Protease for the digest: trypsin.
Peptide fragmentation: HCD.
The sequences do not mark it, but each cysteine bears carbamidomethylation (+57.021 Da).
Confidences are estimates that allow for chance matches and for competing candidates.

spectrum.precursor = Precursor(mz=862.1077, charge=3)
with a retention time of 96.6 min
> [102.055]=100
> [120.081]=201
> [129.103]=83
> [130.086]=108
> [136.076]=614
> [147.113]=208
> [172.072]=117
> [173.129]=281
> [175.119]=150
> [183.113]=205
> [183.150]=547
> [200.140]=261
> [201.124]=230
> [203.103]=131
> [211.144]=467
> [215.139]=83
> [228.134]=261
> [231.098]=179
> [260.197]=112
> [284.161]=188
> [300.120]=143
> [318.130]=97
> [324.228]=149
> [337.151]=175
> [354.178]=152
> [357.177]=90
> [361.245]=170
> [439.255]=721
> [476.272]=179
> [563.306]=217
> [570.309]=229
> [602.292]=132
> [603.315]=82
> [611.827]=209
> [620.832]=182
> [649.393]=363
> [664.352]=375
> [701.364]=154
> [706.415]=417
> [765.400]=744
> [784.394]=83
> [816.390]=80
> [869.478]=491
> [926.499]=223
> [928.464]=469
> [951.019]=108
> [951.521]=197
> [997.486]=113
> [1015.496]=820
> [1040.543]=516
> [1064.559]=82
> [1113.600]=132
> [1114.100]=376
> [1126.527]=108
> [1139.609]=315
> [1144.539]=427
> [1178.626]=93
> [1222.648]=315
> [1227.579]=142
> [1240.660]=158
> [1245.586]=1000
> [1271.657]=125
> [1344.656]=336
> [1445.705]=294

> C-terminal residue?
Lysine, K.

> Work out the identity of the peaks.
147.11 (y1), 260.20 (y2), 361.25 (y3), 476.27 (y4), 563.31 (y5), 664.35 (y6), 765.40 (y7), 928.46 (y8), 1015.50 (y9), 1144.54 (y10), 1245.59 (y11), 1344.66 (y12), 1445.71 (y13), 211.14 (b2), 324.23 (b3), 439.26 (b4), 649.39 (b6), 706.42 (b7), 869.48 (b8), 926.50 (b9), 1040.54 (b10), 1139.61 (b11), 1240.66 (b12), 129.10 (y1-H2O), 130.09 (y1-NH3), 997.49 (y9-H2O), 1126.53 (y10-H2O), 1227.58 (y11-H2O), 1222.65 (b12-H2O), 183.15 (a2), 172.07 (int(GN)), 173.13 (int(VT-CO)), 183.11 (int(VT-H2O)), 201.12 (int(VT)), 203.10 (int(TT)), 215.14 (int(TL)), 231.10 (int(TE)), 300.12 (int(TES-H2O)), 318.13 (int(TES)), 602.29 (int(PLGYGN)), 102.06 (imm. E), 136.08 (imm. Y)

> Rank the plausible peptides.
- PILDPLGYGNVTVTESYTTSDTLK (0.99)